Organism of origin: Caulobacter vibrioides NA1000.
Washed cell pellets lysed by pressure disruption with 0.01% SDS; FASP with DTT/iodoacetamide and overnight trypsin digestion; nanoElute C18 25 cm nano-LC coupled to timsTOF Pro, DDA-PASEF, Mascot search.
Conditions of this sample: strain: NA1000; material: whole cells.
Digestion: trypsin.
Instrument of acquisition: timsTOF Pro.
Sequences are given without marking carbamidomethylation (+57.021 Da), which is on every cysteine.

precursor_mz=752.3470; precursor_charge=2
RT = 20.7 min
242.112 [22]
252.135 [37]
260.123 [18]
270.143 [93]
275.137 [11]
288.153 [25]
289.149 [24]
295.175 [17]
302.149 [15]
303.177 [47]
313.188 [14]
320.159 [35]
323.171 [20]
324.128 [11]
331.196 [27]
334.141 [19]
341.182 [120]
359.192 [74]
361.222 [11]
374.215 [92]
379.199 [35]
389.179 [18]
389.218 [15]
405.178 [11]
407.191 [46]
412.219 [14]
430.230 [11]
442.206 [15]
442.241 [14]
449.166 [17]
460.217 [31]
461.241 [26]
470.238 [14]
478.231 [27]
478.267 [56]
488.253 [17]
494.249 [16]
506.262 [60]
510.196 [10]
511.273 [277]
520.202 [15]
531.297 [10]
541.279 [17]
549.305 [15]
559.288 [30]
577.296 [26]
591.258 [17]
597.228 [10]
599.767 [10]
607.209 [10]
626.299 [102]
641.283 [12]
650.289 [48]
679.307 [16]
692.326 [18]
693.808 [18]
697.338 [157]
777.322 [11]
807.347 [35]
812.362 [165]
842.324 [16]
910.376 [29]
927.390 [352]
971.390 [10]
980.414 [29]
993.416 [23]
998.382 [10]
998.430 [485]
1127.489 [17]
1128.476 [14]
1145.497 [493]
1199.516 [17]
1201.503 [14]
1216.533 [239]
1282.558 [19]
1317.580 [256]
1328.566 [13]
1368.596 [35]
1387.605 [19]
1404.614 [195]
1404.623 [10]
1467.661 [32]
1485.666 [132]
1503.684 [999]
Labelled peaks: {"242.112": "internal STA-18", "260.123": "internal STA", "270.143": "b3-18", "288.153": "b3", "302.149": "internal TAF-18", "303.177": "y2", "320.159": "internal TAF", "324.128": "internal ADH", "331.196": "a4", "334.141": "internal FAD", "341.182": "b4-18", "359.192": "b4", "374.215": "y3", "405.178": "internal AFAD", "407.191": "internal STAF", "449.166": "internal FADD", "478.267": "a5", "488.253": "b5-18", "494.249": "y4-17", "506.262": "b5", "511.273": "y4", "549.305": "a6", "559.288": "b6-18", "577.296": "b6", "599.767": "y11-18^2+", "626.299": "y5", "650.289": "y12-18^2+", "692.326": "b7", "693.808": "y13-18^2+", "697.338": "y6", "807.347": "b8", "812.362": "y7", "927.390": "y8", "980.414": "y9-18", "993.416": "b10", "998.430": "y9", "1127.489": "y10-18", "1128.476": "y10-17", "1145.497": "y10", "1199.516": "y11-17", "1201.503": "b12", "1216.533": "y11", "1317.580": "y12", "1404.614": "y13", "1503.684": "parent"}
Putative peptide: VSTAFADDADHAQR
Confidence: 99%
Other possibilities: -
Mods: none | Molecular formula: C62H94N20O24 | Monoisotopic mass: 1502.6750 Da | Matched intensity: 86% | Cleavages seen: 12 of 13 | Protein's organism: Caulobacter vibrioides | Measured neutral mass: 1502.679 Da